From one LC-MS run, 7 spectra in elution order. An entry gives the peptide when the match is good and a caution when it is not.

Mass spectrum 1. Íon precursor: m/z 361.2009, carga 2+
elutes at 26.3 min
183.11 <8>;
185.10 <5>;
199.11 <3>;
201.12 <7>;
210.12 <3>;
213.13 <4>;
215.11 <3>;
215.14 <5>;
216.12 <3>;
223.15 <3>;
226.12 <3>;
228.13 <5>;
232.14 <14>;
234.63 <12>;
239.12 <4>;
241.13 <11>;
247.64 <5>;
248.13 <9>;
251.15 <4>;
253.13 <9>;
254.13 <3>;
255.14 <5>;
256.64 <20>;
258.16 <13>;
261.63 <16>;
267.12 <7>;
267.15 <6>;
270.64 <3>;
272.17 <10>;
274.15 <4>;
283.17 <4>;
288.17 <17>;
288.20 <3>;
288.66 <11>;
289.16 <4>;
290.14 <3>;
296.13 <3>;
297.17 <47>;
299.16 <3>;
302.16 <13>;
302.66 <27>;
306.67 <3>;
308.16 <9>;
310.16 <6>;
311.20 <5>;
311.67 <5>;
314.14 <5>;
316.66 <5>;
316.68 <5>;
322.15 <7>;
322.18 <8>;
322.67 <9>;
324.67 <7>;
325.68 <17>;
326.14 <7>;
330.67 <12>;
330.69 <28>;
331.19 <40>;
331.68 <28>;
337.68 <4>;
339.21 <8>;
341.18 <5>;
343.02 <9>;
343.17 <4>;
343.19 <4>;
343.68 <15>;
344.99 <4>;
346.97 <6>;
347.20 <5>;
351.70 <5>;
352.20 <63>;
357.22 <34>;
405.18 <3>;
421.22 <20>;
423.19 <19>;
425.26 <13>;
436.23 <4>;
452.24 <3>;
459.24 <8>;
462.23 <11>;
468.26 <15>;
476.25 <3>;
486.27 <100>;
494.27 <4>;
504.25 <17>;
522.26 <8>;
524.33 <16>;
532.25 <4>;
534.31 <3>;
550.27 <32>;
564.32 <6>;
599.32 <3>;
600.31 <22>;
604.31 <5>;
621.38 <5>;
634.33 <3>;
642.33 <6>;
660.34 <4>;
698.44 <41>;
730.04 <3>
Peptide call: no reliable match

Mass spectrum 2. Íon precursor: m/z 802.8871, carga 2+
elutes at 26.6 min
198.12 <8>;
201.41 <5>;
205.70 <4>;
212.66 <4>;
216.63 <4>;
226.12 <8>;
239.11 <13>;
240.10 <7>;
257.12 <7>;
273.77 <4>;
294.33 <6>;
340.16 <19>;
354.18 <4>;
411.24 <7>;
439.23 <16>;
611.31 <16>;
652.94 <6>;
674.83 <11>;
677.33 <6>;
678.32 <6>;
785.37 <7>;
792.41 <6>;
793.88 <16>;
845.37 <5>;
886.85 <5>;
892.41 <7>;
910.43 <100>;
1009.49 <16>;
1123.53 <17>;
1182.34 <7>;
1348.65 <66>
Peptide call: no reliable match

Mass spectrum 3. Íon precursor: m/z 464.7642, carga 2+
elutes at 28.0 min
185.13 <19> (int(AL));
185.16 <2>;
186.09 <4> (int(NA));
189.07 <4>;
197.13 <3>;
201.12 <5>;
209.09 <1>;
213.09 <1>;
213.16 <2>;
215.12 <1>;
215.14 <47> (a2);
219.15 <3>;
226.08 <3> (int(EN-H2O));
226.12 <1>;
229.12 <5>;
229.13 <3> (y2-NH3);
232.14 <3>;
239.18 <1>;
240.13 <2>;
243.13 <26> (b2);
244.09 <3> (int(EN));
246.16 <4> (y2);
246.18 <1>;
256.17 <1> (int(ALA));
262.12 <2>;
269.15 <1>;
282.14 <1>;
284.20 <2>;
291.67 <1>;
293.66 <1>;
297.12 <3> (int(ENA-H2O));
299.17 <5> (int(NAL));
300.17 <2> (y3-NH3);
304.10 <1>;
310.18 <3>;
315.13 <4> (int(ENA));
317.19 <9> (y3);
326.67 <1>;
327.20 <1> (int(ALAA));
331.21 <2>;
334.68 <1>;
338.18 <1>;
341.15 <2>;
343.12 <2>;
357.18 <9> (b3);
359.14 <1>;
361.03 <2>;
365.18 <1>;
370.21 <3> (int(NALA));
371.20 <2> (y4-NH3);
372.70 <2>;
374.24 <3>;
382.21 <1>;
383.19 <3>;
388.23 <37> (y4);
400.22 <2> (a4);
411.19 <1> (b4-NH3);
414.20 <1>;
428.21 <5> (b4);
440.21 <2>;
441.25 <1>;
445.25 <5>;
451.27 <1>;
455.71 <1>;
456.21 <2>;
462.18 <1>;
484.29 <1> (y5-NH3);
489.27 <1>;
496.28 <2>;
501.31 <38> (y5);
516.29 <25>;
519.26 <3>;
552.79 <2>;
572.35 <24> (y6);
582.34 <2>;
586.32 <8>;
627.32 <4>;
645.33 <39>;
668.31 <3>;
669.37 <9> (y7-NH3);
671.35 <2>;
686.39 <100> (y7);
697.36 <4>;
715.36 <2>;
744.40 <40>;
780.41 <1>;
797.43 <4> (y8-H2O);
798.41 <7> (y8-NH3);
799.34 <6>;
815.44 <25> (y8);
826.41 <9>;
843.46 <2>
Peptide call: LENALAAAR 90%

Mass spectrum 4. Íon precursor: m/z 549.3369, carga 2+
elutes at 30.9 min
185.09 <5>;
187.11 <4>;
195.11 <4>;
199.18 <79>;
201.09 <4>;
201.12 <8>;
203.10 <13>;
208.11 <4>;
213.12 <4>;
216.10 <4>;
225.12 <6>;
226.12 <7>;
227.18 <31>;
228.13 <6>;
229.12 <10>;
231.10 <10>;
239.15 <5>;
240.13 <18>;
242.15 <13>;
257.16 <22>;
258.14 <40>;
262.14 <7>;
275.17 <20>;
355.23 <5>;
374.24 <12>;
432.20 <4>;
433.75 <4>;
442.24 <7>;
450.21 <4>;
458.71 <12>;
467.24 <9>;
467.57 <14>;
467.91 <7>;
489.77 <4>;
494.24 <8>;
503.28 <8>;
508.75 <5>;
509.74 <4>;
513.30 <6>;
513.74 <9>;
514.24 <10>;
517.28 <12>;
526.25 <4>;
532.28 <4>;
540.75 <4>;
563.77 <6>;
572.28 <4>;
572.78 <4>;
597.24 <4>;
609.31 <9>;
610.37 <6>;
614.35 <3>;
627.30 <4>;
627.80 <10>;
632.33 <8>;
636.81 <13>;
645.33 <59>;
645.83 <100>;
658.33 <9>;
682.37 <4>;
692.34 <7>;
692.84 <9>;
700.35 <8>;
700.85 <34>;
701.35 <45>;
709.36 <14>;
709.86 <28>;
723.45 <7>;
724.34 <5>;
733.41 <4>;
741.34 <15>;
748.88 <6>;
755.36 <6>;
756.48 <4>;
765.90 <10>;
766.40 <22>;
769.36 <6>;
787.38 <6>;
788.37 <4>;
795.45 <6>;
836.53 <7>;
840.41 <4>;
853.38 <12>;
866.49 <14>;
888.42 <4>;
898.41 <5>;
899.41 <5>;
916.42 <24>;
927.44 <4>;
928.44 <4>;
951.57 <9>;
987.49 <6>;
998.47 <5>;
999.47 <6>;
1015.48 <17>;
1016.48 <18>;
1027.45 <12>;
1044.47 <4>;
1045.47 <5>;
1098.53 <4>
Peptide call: unassigned

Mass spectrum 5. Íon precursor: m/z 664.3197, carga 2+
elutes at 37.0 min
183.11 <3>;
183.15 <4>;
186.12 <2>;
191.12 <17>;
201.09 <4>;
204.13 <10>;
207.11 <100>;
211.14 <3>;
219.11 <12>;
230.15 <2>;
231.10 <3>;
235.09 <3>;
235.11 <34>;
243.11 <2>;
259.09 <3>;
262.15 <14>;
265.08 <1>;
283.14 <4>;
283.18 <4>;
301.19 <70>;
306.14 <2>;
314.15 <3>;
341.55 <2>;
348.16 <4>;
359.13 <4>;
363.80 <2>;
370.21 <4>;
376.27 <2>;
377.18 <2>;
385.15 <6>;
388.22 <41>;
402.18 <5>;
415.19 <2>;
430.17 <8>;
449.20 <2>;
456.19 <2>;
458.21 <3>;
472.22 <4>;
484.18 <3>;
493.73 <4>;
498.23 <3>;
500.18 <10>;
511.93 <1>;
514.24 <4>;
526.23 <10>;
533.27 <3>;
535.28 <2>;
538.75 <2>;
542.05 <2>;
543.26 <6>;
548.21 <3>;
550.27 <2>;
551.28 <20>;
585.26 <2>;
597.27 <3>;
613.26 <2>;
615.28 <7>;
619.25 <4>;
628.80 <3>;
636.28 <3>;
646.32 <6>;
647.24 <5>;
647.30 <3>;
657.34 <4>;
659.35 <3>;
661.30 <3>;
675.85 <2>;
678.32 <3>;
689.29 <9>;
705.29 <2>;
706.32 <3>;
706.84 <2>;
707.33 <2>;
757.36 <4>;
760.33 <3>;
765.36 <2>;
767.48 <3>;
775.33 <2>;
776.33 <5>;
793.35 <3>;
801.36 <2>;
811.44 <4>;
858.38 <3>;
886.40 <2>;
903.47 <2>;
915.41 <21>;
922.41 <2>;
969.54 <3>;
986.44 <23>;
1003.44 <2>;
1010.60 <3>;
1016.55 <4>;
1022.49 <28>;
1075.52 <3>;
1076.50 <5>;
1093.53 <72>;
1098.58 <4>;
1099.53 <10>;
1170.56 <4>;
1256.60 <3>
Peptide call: none found
A peptide near this m/z would explain some peaks: FAEETGGQALAGGWTHDSR [z=3] - b2 219.11, y2 262.15, b3 348.16, y3 377.18, y4 514.24, y5 615.28, y6 801.36, y8 915.41, y9 986.44, y10 1099.53, y11 1170.56

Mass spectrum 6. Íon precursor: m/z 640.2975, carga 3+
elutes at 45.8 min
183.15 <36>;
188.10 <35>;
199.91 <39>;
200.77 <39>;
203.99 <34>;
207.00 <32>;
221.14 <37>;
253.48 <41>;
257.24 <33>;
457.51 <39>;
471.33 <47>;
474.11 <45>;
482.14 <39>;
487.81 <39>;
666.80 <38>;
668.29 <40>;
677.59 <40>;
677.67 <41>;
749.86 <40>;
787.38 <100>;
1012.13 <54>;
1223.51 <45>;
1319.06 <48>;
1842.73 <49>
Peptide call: no reliable match

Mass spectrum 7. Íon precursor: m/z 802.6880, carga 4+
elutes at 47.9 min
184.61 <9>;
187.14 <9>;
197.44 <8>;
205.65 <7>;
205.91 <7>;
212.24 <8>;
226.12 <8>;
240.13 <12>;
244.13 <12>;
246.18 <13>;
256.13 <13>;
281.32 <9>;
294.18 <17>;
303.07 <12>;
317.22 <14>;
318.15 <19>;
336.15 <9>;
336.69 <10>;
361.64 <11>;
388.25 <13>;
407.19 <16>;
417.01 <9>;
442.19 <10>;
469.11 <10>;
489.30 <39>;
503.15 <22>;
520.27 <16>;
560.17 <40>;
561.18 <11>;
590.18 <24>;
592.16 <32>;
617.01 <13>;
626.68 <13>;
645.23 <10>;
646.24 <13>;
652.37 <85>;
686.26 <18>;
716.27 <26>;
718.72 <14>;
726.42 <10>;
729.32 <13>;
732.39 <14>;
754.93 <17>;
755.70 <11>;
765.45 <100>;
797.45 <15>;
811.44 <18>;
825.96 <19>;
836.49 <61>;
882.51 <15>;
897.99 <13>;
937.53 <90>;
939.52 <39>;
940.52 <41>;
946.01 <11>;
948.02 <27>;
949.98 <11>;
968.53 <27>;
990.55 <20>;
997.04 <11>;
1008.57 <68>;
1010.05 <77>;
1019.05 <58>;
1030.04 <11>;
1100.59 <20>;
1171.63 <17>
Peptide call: unassigned

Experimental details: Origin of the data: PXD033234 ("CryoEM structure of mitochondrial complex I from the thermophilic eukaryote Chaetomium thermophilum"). The sample analysed here came from Thermochaetoides thermophila. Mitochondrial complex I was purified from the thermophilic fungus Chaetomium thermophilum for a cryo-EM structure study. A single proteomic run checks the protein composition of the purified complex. The sample: material: purified mitochondrial complex I. Proteins were cut into peptides with trypsin. MS2 spectra: HCD, acquired on Orbitrap Fusion Lumos.